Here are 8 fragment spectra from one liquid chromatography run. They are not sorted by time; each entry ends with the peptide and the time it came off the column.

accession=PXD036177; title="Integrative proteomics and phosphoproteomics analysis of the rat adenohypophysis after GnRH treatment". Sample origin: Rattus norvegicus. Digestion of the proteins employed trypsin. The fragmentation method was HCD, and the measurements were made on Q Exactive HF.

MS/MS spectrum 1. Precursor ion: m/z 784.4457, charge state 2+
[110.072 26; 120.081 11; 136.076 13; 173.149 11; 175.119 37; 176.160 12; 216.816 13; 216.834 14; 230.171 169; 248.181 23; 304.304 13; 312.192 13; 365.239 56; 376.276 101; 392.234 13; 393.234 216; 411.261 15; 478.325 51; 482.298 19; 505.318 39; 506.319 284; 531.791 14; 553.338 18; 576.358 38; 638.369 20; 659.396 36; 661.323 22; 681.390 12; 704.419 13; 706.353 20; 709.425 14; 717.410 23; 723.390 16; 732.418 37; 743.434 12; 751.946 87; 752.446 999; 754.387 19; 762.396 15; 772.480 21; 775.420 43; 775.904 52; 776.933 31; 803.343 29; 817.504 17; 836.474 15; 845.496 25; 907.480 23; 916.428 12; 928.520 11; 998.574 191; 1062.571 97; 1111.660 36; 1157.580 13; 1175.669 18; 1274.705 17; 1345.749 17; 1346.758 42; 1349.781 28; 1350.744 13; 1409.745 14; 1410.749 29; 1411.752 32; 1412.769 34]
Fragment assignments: imm. Y = 136.076, intact tag = 230.171, a1 = 365.239, y1 = 376.276, b1 = 393.234, a2 = 478.325, y2 = 505.318, b2 = 506.319, y7++ = 531.791, y3 = 576.358, y4-CH4SO = 659.396, a4 = 704.419, y4 = 723.390, b4 = 732.418, p-CH4SO++ = 752.446, y5-CH4SO = 772.480, a5 = 817.504, y5 = 836.474, b5 = 845.496, y7-CH4SO = 998.574, y7 = 1062.571, y8-CH4SO = 1111.660
Peptide: [TMT6plex]-YLPELM[Oxidation]AEK[TMT6plex]
Estimated probability: 99%
Recorded at 42.8 min

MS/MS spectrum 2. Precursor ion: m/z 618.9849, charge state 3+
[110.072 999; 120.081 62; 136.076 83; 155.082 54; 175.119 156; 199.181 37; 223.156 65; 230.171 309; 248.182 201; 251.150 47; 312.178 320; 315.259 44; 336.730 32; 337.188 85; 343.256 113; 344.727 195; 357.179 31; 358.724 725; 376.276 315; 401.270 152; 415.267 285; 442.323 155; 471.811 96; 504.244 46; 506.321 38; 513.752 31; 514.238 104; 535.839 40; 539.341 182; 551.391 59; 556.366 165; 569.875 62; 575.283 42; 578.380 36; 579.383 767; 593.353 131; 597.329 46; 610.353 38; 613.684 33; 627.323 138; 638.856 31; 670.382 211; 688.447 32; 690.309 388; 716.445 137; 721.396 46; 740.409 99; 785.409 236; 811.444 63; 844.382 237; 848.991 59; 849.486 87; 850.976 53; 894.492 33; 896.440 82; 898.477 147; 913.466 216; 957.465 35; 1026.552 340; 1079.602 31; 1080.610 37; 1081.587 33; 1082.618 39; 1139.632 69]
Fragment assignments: imm. H = 110.072, y1 = 175.119, intact tag = 230.171, y2 = 312.178, b2 = 504.244, y4 = 514.238, b3 = 575.283, y5 = 627.323, b4 = 690.309, y6 = 740.409, y7 = 811.444, b6 = 844.382, y8 = 898.477, b7 = 957.465
Peptide: [TMT6plex]-C[Carbamidomethyl]NADPGLSALLSDHR
Estimated probability: 99%
Likely also present: [TMT6plex]-LVHHILQDMYK[TMT6plex] (3+), giving y1 = 376.276, b2 = 442.323, y2 = 539.341, b3 = 579.383, y3 = 670.382, b4 = 716.445, y4 = 785.409, y5 = 913.466, y6 = 1026.552, y7 = 1139.632
Recorded at 39.5 min

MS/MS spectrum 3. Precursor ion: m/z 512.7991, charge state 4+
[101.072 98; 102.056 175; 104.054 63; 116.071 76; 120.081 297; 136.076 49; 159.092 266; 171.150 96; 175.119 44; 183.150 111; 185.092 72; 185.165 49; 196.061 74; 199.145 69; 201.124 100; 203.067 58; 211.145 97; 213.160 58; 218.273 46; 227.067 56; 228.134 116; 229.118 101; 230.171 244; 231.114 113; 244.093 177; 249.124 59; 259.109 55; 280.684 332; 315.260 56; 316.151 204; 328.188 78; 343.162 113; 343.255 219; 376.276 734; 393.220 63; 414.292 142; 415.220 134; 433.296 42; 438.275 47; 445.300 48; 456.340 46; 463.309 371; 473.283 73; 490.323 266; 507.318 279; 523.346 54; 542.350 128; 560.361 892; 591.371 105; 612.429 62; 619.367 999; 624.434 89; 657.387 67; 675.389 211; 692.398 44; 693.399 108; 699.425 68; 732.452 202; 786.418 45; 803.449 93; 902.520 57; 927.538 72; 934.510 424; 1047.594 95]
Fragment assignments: imm. Q = 101.072, imm. E = 102.056, imm. F = 120.081, internal VV-CO = 171.150, internal PS = 185.092, internal IV-CO = 185.165, internal VV = 199.145, internal IS = 201.124, internal SD = 203.067, internal IV = 213.160, internal VQ = 228.134, internal DI = 229.118, intact tag = 230.171, internal QD = 244.093, y3++ = 280.684, a1 = 315.260, internal ISD = 316.151, internal DIV = 328.188, internal VQD = 343.162, b1 = 343.255, y1 = 376.276, y5-H2O++ = 393.220, internal SDIV = 415.220, y2-H2O = 445.300, y2 = 463.309, b2 = 490.323, y3-H2O = 542.350, y3 = 560.361, a3 = 591.371, b3 = 619.367, y4 = 675.389, b4 = 732.452, y5-NH3 = 786.418, y5 = 803.449, y6 = 902.520, b6 = 934.510, b7 = 1047.594
Peptide: [TMT6plex]-LFEISDIVVQDPSK[TMT6plex]
Estimated probability: 99%
Recorded at 50.8 min

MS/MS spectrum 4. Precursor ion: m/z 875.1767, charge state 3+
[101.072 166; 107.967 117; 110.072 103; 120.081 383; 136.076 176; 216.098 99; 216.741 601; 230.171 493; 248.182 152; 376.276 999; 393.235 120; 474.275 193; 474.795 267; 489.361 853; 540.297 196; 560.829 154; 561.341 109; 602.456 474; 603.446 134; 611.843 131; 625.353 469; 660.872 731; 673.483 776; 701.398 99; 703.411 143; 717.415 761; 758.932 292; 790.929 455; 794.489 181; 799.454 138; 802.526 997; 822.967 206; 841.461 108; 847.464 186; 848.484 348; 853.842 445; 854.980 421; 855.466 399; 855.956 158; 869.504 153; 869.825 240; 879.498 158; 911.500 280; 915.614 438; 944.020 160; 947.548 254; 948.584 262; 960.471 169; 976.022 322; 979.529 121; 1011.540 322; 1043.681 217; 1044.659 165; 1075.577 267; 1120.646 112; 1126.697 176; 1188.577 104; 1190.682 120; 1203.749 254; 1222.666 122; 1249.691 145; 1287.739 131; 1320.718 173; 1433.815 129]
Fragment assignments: imm. Q = 101.072, imm. Y = 136.076, intact tag = 230.171, y1 = 376.276, y2 = 489.361, b5++ = 560.829, y3 = 602.456, b6++ = 625.353, b7++ = 660.872, y4 = 673.483, b8++ = 717.415, b9++ = 790.929, y5 = 802.526, p-CH4SO+++ = 853.842, p-NH3+++ = 869.504, b11++ = 911.500, y6 = 915.614, b12++ = 976.022, b13++ = 1011.540, y7 = 1043.681, b5 = 1120.646, y8-CH4SO = 1126.697, y8 = 1190.682, b6 = 1249.691, b7 = 1320.718, b8 = 1433.815
Peptide: [TMT6plex]-K[TMT6plex]NQYQEALM[Oxidation]QLEAILK[TMT6plex]
Estimated probability: 99%
Recorded at 52.8 min

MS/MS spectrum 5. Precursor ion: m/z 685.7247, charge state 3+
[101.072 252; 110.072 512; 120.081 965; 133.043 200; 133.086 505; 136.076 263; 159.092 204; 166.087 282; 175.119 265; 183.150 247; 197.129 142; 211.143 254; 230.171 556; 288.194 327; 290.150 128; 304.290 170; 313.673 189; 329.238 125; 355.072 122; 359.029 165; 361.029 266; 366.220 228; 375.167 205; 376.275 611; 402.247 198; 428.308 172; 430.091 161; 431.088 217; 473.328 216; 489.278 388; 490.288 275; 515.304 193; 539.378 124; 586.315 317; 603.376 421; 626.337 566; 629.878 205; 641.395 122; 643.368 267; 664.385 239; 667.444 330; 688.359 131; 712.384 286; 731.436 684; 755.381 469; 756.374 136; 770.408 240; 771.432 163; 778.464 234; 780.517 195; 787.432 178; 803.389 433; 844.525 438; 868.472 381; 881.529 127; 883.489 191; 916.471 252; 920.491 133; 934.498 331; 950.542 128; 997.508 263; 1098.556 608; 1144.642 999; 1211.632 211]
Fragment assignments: imm. Q = 101.072, imm. H = 110.072, y1 = 175.119, intact tag = 230.171, y6++ = 313.673, y4 = 402.247, y5 = 489.278, b2 = 490.288, b3-CH4SO = 539.378, b3 = 603.376, y6 = 626.337, p-CH4SO+++ = 664.385, b4 = 731.436, y7 = 755.381, b5-CH4SO = 780.517, b5 = 844.525, y8 = 868.472, y9 = 997.508, y10 = 1098.556, y11 = 1211.632
Peptide: [TMT6plex]-M[Oxidation]LIQILTELEHSGIGR
Estimated probability: 99%
Recorded at 54.7 min

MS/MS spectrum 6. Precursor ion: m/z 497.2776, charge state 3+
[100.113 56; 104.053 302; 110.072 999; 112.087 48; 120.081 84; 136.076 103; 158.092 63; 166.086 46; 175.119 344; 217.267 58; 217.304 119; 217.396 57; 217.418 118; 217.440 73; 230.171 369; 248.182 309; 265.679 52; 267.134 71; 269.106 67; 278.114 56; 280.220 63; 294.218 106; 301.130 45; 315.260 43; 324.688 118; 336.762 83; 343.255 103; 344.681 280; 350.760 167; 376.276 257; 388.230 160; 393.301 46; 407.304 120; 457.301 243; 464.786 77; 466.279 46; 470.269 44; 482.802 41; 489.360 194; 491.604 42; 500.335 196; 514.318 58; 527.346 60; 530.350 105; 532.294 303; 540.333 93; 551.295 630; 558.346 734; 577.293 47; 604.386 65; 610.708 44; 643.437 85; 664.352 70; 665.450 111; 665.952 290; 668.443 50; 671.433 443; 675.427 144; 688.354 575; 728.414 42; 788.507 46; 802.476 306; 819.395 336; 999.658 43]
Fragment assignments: imm. M = 104.053, imm. H = 110.072, imm. R-NH3 = 112.087, imm. Y = 136.076, y1-NH3 = 158.092, y1 = 175.119, intact tag = 230.171, internal MH = 269.106, internal YN = 278.114, internal HY = 301.130, a1 = 315.260, b1 = 343.255, y5++ = 344.681, y3 = 388.230, b2 = 457.301, b6++ = 470.269, p-NH3+++ = 491.604, a3 = 530.350, b3-H2O = 540.333, y4 = 551.295, b3 = 558.346, a4 = 643.437, b4 = 671.433, y5 = 688.354, b5 = 802.476, y6 = 819.395
Peptide: [TMT6plex]-INTLMHYNVR
Estimated probability: 99%
Likely also present: [TMT6plex]-K[TMT6plex]IIADIK[TMT6plex] (3+), giving y1 = 376.276, y2 = 489.360, y3 = 604.386, y4 = 675.427, y5 = 788.507, b5 = 999.658
Recorded at 35.8 min

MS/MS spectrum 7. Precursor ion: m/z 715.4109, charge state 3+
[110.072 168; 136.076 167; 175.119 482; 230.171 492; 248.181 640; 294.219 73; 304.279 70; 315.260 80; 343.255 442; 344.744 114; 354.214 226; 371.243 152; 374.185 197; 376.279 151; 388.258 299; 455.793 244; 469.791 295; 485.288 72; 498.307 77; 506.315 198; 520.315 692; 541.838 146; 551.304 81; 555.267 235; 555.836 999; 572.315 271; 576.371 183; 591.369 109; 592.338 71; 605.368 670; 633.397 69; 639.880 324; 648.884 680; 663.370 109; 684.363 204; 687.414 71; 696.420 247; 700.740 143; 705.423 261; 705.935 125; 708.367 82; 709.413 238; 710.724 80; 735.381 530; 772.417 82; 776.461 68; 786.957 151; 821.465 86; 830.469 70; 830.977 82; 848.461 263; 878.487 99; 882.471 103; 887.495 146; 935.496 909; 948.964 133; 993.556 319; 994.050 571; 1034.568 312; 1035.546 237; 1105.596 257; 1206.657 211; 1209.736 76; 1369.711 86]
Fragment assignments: imm. Y = 136.076, y1 = 175.119, intact tag = 230.171, b1++ = 294.219, b2++ = 344.744, y3-NH3 = 354.214, y3 = 371.243, b3++ = 388.258, b4++ = 469.791, y4 = 485.288, b5++ = 520.315, b6++ = 555.836, y5 = 572.315, b7++ = 605.368, b8-H2O++ = 639.880, b8++ = 648.884, b9-H2O++ = 696.420, b9++ = 705.423, p-H2O+++ = 709.413, y6 = 735.381, b10++ = 786.957, b11-H2O++ = 821.465, b11++ = 830.469, b11++ iso1 = 830.977, y7 = 848.461, b12-H2O++ = 878.487, b12++ = 887.495, y8 = 935.496, y9 = 1034.568, y10 = 1105.596, y11 = 1206.657, b7 = 1209.736, y12 = 1369.711
Peptide: [TMT6plex]-K[TMT6plex]TSYTAVSLYSNPVR
Estimated probability: 99%
Recorded at 34.8 min

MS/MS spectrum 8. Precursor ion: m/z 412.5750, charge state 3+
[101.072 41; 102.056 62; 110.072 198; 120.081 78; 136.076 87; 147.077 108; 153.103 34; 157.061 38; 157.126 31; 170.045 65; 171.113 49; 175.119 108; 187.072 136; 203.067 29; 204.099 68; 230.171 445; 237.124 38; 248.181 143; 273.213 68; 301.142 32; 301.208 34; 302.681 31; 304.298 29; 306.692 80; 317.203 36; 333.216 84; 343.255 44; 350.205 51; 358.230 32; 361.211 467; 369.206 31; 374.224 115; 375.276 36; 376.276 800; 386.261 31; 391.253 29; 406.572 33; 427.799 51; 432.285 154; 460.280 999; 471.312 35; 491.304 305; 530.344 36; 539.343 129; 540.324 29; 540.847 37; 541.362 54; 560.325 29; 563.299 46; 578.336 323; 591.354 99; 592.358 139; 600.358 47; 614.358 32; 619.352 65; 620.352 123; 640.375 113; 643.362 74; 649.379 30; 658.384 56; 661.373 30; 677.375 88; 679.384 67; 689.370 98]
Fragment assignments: internal SD = 203.067, intact tag = 230.171, a1 = 333.216, b1 = 361.211, y1 = 376.276, p-H2O+++ = 406.572, a2 = 432.285, b2 = 460.280, y2 = 491.304, y3-H2O = 560.325, y3 = 578.336, b4-H2O = 640.375, b4 = 658.384, y4-H2O = 661.373, y4 = 679.384
Peptide: [TMT6plex]-MVPTSDK[TMT6plex]
Estimated probability: 99%
Recorded at 25.0 min